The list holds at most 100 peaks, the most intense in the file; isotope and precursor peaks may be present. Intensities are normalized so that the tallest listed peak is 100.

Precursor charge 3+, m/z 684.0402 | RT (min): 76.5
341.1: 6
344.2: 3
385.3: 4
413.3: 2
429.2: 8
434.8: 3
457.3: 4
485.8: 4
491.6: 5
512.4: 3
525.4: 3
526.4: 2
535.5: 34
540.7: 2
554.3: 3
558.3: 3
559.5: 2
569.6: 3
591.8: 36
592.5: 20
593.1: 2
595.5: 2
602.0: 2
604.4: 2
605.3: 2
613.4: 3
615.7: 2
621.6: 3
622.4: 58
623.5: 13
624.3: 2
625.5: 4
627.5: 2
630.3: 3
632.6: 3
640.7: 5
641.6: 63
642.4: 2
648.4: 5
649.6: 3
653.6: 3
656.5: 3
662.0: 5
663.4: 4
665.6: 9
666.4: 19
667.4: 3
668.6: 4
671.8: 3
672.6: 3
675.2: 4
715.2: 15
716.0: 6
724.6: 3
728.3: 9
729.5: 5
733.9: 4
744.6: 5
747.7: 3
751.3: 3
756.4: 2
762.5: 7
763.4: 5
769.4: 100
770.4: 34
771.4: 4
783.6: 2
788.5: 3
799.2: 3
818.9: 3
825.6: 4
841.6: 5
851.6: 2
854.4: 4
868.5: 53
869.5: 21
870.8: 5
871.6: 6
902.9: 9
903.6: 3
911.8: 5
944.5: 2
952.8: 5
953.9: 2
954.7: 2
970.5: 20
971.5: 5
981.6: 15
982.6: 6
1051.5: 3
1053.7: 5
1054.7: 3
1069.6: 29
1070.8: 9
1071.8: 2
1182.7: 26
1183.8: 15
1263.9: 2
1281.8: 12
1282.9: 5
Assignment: VEDLTGLLEVLVFPNTYK, probability 99%
Mods: none; Molecular formula: C96H152N20O29; Monoisotopic mass: 2049.1034 Da; Mass error: -2.3 ppm; Matched intensity: 67%; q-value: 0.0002; Measured neutral mass: 2049.099 Da
Identified fragments: {"622.4": "y5", "769.4": "y6", "868.5": "y7", "981.6": "y8", "344.2": "b3", "457.3": "b4", "558.3": "b5", "728.3": "b7", "970.5": "b9", "1069.6": "b10", "535.5": "b10²⁺", "1182.7": "b11", "591.8": "b11²⁺", "1281.8": "b12", "641.6": "b12²⁺", "715.2": "b13²⁺", "604.4": "y5-H2O", "429.2": "a4", "623.5": "y5 iso1", "770.4": "y6 iso1", "869.5": "y7 iso1", "971.5": "b9 iso1", "982.6": "y8 iso1", "1070.8": "b10 iso1", "1183.8": "b11 iso1", "1282.9": "b12 iso1"}

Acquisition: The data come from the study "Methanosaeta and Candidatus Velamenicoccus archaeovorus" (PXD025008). Conditions of this sample: run type: fraction series; organism: Methanosaeta and Candidatus Velamenicoccus archaeovorus (enrichment culture); material: cells; medium: methanogenic medium with limonene as carbon source; extract: 10 000 S pellet (10kS cells); fraction: gel slice 01. Proteolysis: trypsin. Which instrument and fragmentation? LTQ Orbitrap Velos and CID. Fragment masses are of low resolution, good to about 0.5 m/z.